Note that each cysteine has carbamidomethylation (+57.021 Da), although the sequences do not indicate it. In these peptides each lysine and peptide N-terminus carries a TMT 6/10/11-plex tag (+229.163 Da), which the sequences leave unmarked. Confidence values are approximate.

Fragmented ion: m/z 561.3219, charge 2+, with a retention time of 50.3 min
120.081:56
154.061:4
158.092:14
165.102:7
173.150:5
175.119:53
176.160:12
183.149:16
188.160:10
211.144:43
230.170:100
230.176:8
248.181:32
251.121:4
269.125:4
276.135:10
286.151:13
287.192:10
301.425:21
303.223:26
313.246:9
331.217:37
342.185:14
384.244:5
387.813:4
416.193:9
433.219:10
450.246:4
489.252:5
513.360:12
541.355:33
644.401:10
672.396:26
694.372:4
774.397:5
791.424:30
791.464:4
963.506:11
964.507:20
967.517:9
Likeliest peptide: TPLMFQR
Probability: 0.99
Formula: C48[13C]4H85N12[15N]O12S; Mass error: +2.4 ppm; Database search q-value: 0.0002; Precursor neutral mass: 1120.629 Da
Identified fragments:
120.081 → imm. F
158.092 → y1-17
175.119 → y1
183.149 → int. PL-28
211.144 → int. PL
230.170 → tag ion
276.135 → int. FQ
286.151 → y2-17
303.223 → a1
331.217 → b1
342.185 → int. PLM
433.219 → y3-17
450.246 → y3
489.252 → int. PLMF
513.360 → a3
541.355 → b3
644.401 → a4
672.396 → b4
694.372 → y5
774.397 → y6-17
791.424 → y6

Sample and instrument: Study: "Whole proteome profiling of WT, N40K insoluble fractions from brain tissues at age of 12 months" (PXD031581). Sample source (organism): Mus musculus. Protease: trypsin. The fragmentation method was HCD, and the measurements were made on Q Exactive HF.